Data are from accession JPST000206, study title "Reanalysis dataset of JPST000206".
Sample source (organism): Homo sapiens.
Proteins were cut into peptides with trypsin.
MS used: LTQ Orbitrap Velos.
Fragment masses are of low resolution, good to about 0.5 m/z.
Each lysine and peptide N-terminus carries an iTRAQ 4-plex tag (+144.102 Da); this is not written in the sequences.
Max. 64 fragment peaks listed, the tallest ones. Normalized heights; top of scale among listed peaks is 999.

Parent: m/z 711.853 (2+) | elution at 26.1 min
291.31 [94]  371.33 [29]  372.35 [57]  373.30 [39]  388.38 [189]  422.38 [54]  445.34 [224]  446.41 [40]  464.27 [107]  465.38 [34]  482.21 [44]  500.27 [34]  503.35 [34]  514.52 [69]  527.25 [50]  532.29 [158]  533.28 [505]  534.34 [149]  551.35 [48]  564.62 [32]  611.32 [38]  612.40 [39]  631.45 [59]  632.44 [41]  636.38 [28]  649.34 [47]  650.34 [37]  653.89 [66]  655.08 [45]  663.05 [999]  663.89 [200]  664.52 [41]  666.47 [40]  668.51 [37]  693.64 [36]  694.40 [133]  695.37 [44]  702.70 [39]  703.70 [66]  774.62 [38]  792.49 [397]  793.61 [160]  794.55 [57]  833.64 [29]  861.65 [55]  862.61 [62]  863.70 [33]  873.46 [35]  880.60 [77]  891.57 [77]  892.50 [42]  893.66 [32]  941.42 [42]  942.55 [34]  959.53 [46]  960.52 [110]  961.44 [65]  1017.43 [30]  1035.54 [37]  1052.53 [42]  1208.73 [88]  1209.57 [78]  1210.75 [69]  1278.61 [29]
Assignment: YRS(+79.97)PYSGPK, probability 0.95
Matched intensity: 62% | Cleavages seen: 6 of 8 | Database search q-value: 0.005 | Source protein: RNA-binding protein 39 (RBM39, Q14498) | Protein's organism: Homo sapiens | Observed mass: 1421.691 Da | Order not fixed by the main ion series: Y1-R2, P4-Y5
Labelled peaks:
  291.31 y1
  371.33 y2-NH3
  388.38 y2
  445.34 y3
  464.27 b2
  465.38 b2 13C
  514.52 y4-H2O
  532.29 y4
  533.28 b3-H3PO4
  534.34 b3-H3PO4 13C
  631.45 b3
  663.05 precursor-H3PO4 2+
  774.62 y6-H2O
  792.49 y6
  861.65 y7-H3PO4
  873.46 b5-H2O
  880.60 b6-H3PO4
  891.57 b5
  892.50 b5 13C
  941.42 y7-H2O
  959.53 y7
  960.52 b6-H2O
  1035.54 b7